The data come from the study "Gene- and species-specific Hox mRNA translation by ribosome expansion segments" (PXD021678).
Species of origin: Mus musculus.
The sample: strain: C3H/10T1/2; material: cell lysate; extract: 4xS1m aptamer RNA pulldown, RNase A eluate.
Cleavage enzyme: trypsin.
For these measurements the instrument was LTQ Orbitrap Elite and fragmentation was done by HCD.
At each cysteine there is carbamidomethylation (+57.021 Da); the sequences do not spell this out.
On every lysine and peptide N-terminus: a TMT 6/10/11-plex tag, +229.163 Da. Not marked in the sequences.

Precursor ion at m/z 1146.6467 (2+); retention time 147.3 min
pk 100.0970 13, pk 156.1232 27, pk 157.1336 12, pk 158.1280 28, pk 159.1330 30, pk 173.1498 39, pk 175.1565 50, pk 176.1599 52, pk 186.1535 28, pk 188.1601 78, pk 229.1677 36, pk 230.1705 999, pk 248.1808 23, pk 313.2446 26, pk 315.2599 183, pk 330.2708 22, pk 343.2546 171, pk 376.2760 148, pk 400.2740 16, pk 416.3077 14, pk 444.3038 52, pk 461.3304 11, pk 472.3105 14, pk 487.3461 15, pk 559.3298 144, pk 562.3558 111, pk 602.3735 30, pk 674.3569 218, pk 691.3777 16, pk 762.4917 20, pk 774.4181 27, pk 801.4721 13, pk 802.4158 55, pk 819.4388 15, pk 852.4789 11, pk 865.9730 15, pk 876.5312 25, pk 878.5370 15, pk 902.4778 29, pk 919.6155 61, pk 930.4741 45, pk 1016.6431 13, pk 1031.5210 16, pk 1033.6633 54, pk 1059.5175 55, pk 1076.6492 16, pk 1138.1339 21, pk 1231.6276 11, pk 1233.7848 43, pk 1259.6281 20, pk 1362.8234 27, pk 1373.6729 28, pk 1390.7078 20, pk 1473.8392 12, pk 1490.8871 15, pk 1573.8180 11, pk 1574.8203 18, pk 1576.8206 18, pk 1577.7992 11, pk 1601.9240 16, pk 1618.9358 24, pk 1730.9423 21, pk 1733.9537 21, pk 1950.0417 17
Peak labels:
230.1705,whole tag
674.3569,b4
315.2599,a1
343.2546,b1
376.2760,y1
559.3298,b3
562.3558,y2
919.6155,y3
1059.5175,b7
802.4158,b5
1033.6633,y4
444.3038,b2
930.4741,b6
1233.7848,y6
902.4778,a6
1373.6729,b10
1362.8234,y7
774.4181,a5
1618.9358,y9
1730.9423,b11
1733.9537,y10
1138.1339,parent-NH3++
1259.6281,b9
1950.0417,y12
1031.5210,a7
1601.9240,y9-NH3
1490.8871,y8
865.9730,b11++
472.3105,int NK
416.3077,a2
1016.6431,y4-NH3
1473.8392,y8-NH3
Putative IDs:
1. ITDDQQESLNKWK - near certain, 99%
Formula: C93[13C]12H169N22[15N]3O31
Precursor error: +2.6 ppm
Matched intensity: 78%
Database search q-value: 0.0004
Protein match: Lupus La protein homolog (Ssb, P32067)
Species: Mus musculus
Observed mass: 2291.279 Da